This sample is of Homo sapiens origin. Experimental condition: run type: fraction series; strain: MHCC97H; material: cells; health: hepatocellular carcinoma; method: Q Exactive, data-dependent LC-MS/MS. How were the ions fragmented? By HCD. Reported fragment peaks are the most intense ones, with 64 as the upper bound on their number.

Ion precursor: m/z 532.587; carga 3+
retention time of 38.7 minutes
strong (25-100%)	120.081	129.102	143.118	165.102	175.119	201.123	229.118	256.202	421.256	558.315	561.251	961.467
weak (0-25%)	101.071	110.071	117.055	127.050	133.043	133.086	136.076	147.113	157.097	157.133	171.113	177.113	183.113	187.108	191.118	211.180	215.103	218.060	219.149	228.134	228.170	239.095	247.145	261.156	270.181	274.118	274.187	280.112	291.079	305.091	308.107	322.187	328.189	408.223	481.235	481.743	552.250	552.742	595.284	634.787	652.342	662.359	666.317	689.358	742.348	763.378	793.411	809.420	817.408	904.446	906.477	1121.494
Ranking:
1. LDVFC(+57.02)GSQMHFVR: high, 99%
Molecular formula: C70H106N20O19S2
Intensity explained: 61%
Taxon: Homo sapiens
Neutral mass: 1594.739 Da
Stretches of unproven order: L1-D2
What each peak is:
immonium F 120.081
b2 229.118
y8 961.467
y9++ 561.251
a2 201.123
y4 558.315
y3 421.256
y1 175.119
internal-VF-CO 219.149
y9 1121.494
y5 689.358
internal-DV-CO 187.108
y10++ 634.787
y9-NH3++ 552.742
y8++ 481.235
y2 274.187
immonium C(cam) 133.043
y7 904.446
internal-FC(+57.02) 308.107
immonium H 110.071
internal-DV 215.103
y6 817.408
b3 328.189
internal-C(+57.02)G 218.060
y9-H2O++ 552.250
internal-C(+57.02)GS 305.091
internal-FC(+57.02)-CO 280.112
immonium Q 101.071
internal-VF 247.145